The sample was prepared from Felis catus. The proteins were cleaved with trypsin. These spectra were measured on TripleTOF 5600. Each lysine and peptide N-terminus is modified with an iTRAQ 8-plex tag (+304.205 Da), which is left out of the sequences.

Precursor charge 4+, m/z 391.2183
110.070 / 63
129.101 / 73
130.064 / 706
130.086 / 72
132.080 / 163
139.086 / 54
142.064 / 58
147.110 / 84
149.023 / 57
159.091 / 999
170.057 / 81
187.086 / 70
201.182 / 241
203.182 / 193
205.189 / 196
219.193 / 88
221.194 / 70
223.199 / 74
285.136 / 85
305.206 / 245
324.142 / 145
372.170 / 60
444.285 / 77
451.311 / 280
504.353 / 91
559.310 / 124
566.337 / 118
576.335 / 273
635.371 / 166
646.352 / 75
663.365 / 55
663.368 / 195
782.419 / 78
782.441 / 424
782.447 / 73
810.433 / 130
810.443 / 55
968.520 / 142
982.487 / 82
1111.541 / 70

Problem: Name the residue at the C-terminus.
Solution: Lysine, written K.

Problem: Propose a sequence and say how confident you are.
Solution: RDSFWDK (99%)

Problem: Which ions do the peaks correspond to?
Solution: 451.311: y1, 566.337: y2, 576.335: b2, 663.368: b3, 810.443: b4, 1111.541: b6, 968.520: y5-H2O, 559.310: b2-NH3, 646.352: b3-NH3, 635.371: a3, 782.441: a4, 159.091: immonium W

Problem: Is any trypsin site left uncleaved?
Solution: n = 1; after R1.

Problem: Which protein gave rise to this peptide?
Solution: Long-chain-fatty-acid--CoA ligase (ACSL5, A0ABI7W132), residues 446 to 452.